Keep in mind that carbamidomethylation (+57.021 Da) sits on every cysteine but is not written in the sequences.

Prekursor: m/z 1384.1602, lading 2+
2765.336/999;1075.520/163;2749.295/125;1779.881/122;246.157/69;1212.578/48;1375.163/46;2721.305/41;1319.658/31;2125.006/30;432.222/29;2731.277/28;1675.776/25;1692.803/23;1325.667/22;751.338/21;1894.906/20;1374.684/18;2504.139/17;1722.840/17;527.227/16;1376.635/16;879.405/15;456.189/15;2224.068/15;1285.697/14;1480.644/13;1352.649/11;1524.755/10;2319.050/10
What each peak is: y2 = 246.16 | y4 = 432.22 | y7 = 751.34 | y8 = 879.41 | y10 = 1075.52 | y11 = 1212.58 | y12 = 1325.67 | y14 = 1524.76 | y17 = 1779.88 | y18 = 1894.91 | y20 = 2125.01 | y21 = 2224.07 | b16 = 1692.80 | b4-NH3 = 456.19 | b5-NH3 = 527.23 | b16-NH3 = 1675.78 | b24-H2O = 2504.14 | p-H2O²⁺ = 1375.16
Top hit: QTGWAVTEDGPTAQLHPVQGFDADAR
Est. probability: 99%
PTMs: none
Calculated monoisotopic mass: 2766.2998 Da
Precursor mass error: +2.2 ppm
Bonds covered: 12 of 25
Source protein: DUF2264 domain-containing protein (SRIMR7_22635, A0ABY3Z3V7)
Measured neutral mass: 2766.306 Da
Order not fixed by the main ion series: Q1-A5, T7-E8, G10-T12, A13-Q14, P17-V18, G20-D22, A23-D24, A25-R26

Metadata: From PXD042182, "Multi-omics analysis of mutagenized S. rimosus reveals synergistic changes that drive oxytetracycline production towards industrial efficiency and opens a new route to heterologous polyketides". The analysed material came from Streptomyces rimosus subsp. rimosus. Sample details: material: cells. Cleavage enzyme: trypsin. Run on Q Exactive HF. Peaks come from MaxQuant's processed lists, in which most multiply charged fragments are given as 1+.